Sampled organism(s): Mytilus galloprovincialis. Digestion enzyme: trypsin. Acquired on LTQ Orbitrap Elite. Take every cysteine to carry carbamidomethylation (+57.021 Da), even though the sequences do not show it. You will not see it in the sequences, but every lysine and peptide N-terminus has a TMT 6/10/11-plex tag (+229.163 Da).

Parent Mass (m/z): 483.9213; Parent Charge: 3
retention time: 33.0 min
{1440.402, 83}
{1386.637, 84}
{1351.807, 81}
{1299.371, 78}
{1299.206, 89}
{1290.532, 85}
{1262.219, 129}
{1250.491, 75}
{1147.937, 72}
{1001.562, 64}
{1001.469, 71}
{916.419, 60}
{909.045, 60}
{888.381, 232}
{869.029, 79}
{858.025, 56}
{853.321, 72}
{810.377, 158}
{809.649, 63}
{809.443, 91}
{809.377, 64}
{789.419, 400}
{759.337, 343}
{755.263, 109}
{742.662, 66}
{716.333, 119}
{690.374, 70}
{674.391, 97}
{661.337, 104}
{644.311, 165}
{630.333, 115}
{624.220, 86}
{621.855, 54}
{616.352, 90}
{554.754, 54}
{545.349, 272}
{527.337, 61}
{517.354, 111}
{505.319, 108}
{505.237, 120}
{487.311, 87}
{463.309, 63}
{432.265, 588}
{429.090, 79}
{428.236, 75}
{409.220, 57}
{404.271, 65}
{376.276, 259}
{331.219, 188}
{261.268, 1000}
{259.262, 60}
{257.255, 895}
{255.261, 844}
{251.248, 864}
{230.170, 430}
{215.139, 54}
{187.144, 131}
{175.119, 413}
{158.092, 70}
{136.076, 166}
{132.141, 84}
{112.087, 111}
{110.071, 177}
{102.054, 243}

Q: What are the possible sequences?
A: TTLEDSENRR
Match probability: 99%
Lower-ranked matches: none close

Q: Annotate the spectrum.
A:
432.265 → b2
230.170 → tag ion
175.119 → y1
789.419 → b5
759.337 → y6-NH3
545.349 → b3
102.054 → imm. E
888.381 → y7-NH3
331.219 → b1
644.311 → y5-NH3
517.354 → a3
112.087 → imm. R-NH3
661.337 → y5
674.391 → b4
428.236 → y3-NH3
1001.469 → y8-NH3
158.092 → y1-NH3
404.271 → a2
527.337 → b3-H2O

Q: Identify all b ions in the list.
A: b1, b2, b3, b4 and b5.

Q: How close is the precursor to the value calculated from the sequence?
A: The deviation from the calculated m/z of 483.9214 is -0.1 ppm.

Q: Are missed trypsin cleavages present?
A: 1, located after R9.